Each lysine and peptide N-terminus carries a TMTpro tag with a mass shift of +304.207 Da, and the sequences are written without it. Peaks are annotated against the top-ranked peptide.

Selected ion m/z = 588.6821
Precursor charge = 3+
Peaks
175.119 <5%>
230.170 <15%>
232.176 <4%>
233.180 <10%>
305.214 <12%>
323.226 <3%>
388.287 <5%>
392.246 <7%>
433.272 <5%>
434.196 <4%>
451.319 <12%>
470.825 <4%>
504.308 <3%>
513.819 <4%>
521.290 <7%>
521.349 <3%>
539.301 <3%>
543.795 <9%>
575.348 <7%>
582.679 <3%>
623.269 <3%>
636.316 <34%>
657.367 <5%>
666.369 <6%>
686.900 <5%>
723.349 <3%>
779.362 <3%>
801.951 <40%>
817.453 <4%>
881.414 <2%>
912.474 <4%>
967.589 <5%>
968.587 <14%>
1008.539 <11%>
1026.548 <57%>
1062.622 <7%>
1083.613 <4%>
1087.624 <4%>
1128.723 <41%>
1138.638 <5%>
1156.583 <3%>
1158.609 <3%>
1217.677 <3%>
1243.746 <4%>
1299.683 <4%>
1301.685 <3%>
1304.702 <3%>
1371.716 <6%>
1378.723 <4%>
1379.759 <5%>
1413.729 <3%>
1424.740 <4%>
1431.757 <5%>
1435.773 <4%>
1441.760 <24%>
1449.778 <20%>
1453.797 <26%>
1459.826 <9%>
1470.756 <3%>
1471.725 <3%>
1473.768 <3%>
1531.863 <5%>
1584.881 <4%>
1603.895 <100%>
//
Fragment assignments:
ion	m/z
y1	451.319
y3++	470.825
y4++	521.349
y5	1128.723
y6	1243.746
y7++	686.900
b1	392.246
b2	521.290
b3	636.316
b4	723.349
b6	881.414
b7++	657.367
parent-H2O+++	582.679
intact tag	305.214
Best hit: SEN[Deamidated]STGKK (99%)
Molecular formula: C57[13C]21H133N13[15N]6O25 | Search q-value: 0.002 | Taxon: Mus musculus | Measured neutral mass: 1763.024 Da | Residues whose order the peaks leave open: none

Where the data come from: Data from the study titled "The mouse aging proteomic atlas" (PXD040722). In terms of species, the sample is from Mus musculus. Sample conditions: strain: C57BL/6J; genotype: wild type; mixed in run: ages 6, 15, 24 and 30 months. Digested with trypsin. Recorded on Orbitrap Fusion Lumos.